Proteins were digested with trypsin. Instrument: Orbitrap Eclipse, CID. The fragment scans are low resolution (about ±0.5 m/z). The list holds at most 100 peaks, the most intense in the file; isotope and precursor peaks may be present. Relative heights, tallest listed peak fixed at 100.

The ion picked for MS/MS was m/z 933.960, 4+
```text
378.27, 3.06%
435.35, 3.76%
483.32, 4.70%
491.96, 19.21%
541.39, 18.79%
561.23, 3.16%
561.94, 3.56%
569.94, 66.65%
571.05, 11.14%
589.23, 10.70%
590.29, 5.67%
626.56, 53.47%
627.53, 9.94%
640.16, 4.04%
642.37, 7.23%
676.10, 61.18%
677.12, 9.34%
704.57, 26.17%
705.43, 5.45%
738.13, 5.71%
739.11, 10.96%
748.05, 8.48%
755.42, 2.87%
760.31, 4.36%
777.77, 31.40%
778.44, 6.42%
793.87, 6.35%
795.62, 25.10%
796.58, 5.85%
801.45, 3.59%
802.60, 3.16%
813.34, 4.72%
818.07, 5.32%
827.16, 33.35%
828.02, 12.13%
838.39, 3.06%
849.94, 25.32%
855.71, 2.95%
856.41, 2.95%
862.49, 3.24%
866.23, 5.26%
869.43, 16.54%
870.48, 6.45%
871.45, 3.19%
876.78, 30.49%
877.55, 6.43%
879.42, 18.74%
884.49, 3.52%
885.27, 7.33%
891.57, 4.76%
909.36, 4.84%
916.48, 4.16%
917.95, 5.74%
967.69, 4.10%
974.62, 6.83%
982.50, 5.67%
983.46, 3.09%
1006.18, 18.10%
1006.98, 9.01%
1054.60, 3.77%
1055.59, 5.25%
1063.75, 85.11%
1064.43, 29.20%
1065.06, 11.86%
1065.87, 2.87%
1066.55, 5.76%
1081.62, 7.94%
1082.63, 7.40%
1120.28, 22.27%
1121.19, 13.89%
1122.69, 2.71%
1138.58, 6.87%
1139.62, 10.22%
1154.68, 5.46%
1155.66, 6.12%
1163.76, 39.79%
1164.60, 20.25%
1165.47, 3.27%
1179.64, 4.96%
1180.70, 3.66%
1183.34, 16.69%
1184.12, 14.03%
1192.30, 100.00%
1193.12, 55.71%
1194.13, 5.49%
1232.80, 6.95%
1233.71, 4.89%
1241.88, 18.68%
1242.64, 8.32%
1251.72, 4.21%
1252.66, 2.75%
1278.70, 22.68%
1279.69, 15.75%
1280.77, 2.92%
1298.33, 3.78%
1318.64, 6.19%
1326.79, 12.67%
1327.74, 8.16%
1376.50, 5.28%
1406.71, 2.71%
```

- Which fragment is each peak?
  y8 856.41
y16²⁺ 891.57
y18²⁺ +ND 1006.18
y19²⁺ +D 1063.75
y20²⁺ +I 1120.28
y21²⁺ +S 1163.76
y22²⁺ +G 1192.30
y23²⁺ +V 1241.88
y25²⁺ +GL 1326.79
b3 +(+304.21)-SSY 642.37
b4 +L 755.42
b5 +N 869.43
b6 +I 982.50
b6²⁺ 491.96
b7 +V 1081.62
b7²⁺ 541.39
b8 +G 1138.58
b8²⁺ 569.94
b9 +L 1251.72
b9²⁺ 626.56
b10²⁺ +V 676.10
b11²⁺ +G 704.57
b12²⁺ +S 748.05
y8-H2O 838.39
b5 isotope 870.48
b6 isotope 983.46
b9 isotope 1252.66

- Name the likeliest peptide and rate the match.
  (+304.21)-SSYLNIVGLVGSIDNDFC(+57.02)GTDMTIGTDSALHR 99%

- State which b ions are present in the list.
  b3, b4, b5, b6, b7, b8, b9, b10, b11 and b12.

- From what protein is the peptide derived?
  ATP-dependent 6-phosphofructokinase, muscle type (PFKM, P08237), residues 153 to 184.